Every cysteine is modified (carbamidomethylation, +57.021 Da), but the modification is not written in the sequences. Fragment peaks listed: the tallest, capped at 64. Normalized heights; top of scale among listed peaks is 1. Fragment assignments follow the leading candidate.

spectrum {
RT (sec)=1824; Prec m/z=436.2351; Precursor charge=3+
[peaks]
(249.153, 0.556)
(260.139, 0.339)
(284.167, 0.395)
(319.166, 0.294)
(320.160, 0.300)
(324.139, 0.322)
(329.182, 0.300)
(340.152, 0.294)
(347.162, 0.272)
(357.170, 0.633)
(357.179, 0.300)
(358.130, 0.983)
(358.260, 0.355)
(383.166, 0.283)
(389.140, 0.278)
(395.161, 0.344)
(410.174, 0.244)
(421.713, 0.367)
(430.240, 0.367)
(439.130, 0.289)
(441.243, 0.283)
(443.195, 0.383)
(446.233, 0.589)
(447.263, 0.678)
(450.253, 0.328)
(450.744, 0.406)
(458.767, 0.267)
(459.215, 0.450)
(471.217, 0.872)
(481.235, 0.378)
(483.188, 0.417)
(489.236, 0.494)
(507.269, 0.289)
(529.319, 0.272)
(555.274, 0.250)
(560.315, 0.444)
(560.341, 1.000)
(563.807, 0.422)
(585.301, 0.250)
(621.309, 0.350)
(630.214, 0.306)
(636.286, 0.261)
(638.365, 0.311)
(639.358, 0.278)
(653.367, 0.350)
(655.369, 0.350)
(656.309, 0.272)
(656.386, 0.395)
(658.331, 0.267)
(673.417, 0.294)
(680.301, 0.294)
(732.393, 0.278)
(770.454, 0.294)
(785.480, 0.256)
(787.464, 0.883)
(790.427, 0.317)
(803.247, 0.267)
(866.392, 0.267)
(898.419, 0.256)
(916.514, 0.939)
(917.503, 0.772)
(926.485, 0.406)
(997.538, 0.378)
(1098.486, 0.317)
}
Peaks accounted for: y_3 at 319.166; y_4 at 447.263; y_5 at 560.341; y_6 at 673.417; y_7 at 787.464; y_8 at 916.514; y_8++ at 458.767; y_6-NH3 at 656.386; y_7-NH3 at 770.454; y_8-NH3++ at 450.253; y_9-NH3++ at 507.269; y_10-NH3++ at 563.807; precursor-H2O+++ at 430.240; internal INE at 357.179
Hits:
1. YINENLIKGDK (90%)
PTMs: none; Precursor mass error: -7.2 ppm; Share of listed intensity explained: 27%; Backbone bonds with an ion: 6 of 10; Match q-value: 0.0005; Precursor neutral mass: 1305.683 Da; Order not shown by the fragments: Y1-N3, G9-K11

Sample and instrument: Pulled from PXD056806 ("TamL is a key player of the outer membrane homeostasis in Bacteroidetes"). The origin of the sample is Flavobacterium johnsoniae. Recorded for this sample: medium: CYE medium. For digestion, trypsin was used. Note that the instrument was timsTOF Pro.